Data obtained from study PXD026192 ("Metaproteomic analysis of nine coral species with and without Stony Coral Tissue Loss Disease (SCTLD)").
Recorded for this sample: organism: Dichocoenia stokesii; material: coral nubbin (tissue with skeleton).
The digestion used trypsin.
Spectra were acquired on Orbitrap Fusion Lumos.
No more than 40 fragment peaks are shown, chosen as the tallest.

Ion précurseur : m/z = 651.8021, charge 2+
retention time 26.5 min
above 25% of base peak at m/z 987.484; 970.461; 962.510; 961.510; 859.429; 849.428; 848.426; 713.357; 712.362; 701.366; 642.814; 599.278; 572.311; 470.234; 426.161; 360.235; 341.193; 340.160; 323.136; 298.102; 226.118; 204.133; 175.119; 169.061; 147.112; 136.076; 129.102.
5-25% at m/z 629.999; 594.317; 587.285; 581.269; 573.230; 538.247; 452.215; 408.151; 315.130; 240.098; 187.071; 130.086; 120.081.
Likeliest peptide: EGEQFLEEHGK
Confidence in the match: 0.99
Formula: C56H83N15O21 | Theoretical neutral mass: 1301.5888 Da | Precursor mass error: +0.7 ppm | Explained intensity: 53% | Bond coverage: 10 of 10 | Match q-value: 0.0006 | Order not shown by the fragments: none
Annotated peaks: 120.081: imm. F, 129.102: y1-H2O, 130.086: y1-NH3, 147.112: y1, 169.061: b2-H2O, 187.071: b2, 204.133: y2, 298.102: b3-H2O, 315.130: internal-GEQ, 341.193: y3, 426.161: b4-H2O, 470.234: y4, 573.230: b5-H2O, 581.269: y5-H2O, 587.285: y10++, 599.278: y5, 712.362: y6, 859.429: y7, 970.461: y8-NH3, 987.484: y8